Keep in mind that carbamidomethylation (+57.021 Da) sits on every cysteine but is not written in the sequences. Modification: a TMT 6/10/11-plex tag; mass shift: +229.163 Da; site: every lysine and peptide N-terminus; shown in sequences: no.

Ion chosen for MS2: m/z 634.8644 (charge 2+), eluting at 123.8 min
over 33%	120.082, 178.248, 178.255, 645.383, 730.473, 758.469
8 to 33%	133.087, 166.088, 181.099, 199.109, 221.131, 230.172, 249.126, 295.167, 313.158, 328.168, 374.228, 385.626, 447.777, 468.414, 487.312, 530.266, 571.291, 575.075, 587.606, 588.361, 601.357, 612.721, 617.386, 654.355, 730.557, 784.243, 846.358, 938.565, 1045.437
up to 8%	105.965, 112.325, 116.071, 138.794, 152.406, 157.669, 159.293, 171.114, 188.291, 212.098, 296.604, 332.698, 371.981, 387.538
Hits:
- GSLTGIPTFF [high, 99%]
Mods: only the fixed ones; Molecular formula: C58[13C]4H94N11[15N]O16; Intensity explained: 44%; Bond coverage: 7 of 9; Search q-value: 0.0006; Source protein: Replicative DNA helicase (Dhaf_4929, B8G0I7); Taxon: Desulfitobacterium hafniense; Termini: one end was not made by the enzyme
Assignments: [(166.09, "y1+"), (313.16, "y2+"), (374.23, "b2+"), (487.31, "b3+"), (588.36, "b4+"), (645.38, "b5+"), (758.47, "b6+"), (938.57, "b8-H2O+"), (617.39, "a5+"), (730.47, "a6+"), (120.08, "Imm-F"), (230.17, "cleaved tag")]

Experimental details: The specimen is from Desulfitobacterium hafniense DCB-2. Sample details: strain: DCB-2; material: cells; extract: OFF-Gel peptide fraction; fraction: 05. Proteolysis: trypsin. Spectra were acquired by HCD fragmentation; the instrument was Orbitrap Fusion Lumos.